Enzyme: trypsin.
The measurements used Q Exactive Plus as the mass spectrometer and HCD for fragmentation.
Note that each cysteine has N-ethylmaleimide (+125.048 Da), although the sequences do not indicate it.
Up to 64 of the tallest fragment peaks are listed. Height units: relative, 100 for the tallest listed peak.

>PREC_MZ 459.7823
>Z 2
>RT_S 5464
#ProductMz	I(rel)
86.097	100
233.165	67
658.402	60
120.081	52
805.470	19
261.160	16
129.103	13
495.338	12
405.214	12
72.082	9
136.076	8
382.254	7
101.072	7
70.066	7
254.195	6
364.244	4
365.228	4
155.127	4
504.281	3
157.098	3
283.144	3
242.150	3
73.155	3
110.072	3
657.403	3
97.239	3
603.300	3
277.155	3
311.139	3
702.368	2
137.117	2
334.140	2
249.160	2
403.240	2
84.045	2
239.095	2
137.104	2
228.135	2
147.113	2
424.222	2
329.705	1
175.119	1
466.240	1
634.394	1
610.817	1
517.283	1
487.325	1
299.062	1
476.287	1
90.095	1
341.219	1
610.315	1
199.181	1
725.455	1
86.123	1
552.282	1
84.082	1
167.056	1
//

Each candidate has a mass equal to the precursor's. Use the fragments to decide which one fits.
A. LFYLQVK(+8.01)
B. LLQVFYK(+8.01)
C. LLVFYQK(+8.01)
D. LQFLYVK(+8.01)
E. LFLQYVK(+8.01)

A - LFYLQVK(+8.01). Matched b and y ions by option: 10 for A, 3 for B, 3 for C, 5 for D and 7 for E.

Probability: 99%
Fragment matches: 86.097: imm L/I; 233.165: a2; 658.402: y5; 120.081: imm F; 805.470: y6; 261.160: b2; 495.338: y4; 405.214: int YLQ; 72.082: imm V; 136.076: imm Y; 382.254: y3; 101.072: imm Q; 254.195: y2; 364.244: y3-H2O; 365.228: y3-NH3; 155.127: y1; 504.281: int YLQV; 283.144: int FY-CO; 242.150: int LQ; 277.155: int YL; 311.139: int FY; 137.117: y1-H2O; 249.160: int YL-CO; 403.240: y6^2; 84.045: imm Q-NH3; 228.135: int QV; 424.222: b3; 329.705: y5^2; 341.219: int LQV; 552.282: int FYLQ